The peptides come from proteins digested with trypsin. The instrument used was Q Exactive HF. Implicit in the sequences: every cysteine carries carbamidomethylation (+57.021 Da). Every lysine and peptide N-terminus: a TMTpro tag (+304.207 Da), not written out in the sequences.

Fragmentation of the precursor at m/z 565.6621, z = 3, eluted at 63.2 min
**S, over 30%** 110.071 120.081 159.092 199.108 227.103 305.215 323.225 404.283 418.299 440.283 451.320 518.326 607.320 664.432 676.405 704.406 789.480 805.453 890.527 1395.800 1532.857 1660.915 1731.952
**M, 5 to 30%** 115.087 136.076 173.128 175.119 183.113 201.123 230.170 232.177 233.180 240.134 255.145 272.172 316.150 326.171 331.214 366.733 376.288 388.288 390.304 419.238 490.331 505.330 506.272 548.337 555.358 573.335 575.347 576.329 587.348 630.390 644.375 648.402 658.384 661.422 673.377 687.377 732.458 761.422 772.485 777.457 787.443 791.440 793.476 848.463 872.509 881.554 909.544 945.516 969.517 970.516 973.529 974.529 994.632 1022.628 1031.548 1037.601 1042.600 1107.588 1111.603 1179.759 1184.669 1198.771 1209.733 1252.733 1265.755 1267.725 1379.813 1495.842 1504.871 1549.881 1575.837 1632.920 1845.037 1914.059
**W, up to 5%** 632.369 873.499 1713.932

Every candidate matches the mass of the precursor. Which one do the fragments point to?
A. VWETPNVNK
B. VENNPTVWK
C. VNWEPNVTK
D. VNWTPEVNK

Option D, VNWTPEVNK.

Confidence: secure
Identified fragments: 159.092 is Imm-W | 305.215 is cleaved tag | 326.171 is int(PEV) | 376.288 is a1 | 404.283 is b1 | 451.320 is y1 | 490.331 is a2 | 518.326 is b2 | 548.337 is y2-NH3 | 664.432 is y3 | 676.405 is a3 | 687.377 is b3-NH3 | 704.406 is b3 | 777.457 is a4 | 787.443 is b4-H2O | 793.476 is y4 | 805.453 is b4 | 872.509 is y5-H2O | 873.499 is y5-NH3 | 890.527 is y5 | 1031.548 is b6